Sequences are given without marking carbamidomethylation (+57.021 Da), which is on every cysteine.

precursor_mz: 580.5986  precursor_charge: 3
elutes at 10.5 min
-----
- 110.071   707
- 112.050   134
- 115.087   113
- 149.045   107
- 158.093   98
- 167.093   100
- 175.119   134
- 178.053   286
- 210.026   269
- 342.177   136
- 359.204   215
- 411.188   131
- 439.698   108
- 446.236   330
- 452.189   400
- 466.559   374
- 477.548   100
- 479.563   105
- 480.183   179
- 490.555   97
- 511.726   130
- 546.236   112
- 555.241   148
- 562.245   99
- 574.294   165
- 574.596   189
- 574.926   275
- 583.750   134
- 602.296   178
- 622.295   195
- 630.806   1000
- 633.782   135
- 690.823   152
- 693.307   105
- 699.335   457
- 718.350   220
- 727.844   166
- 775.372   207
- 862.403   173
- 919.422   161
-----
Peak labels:
- immonium H, 110.07
- y1-NH3+, 158.09
- y1+, 175.12
- y3-NH3+, 342.18
- y3+, 359.20
- b8++, 411.19
- b9++, 439.70
- y4+, 446.24
- a5+, 452.19
- b5+, 480.18
- b11++, 511.73
- b12-H2O++, 546.24
- b12++, 555.24
- y5+, 574.29
- precursor-H2O+++, 574.60
- precursor-NH3+++, 574.93
- b13++, 583.75
- y12++, 602.30
- y13-NH3++, 622.30
- y13++, 630.81
- y14-NH3++, 690.82
- b7+, 693.31
- y14++, 699.34
- y7+, 718.35
- y15++, 727.84
- y8+, 775.37
- y9+, 862.40
- y10+, 919.42
Matches: {"(pyro)-QSSGHGRQGSGSGQSPSR": 0.99}
Precursor mass error: +0.5 ppm
Backbone bonds with an ion: 14 of 17
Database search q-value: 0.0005
Neutral mass: 1738.774 Da
Order not shown by the fragments: Q1-S3, P16-S17

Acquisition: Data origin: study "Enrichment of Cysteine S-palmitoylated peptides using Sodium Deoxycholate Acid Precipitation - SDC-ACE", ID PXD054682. The study's record names Acyrthosiphon pisum and Mus musculus. Sample conditions: material: tissue membrane protein fraction (pooled TMT mix of six tissues); tmt channels: kidney, heart, brain, liver, brown adipose tissue, white adipose tissue (2 replicates each), tissue mixture; extract: SDC-ACE enriched de-palmitoylated peptides; method: TMTpro labelling, high pH RP fractionation, Orbitrap Exploris 480, HCD; fraction: high pH fraction 03. Protease: trypsin. Fragment ions were generated by HCD.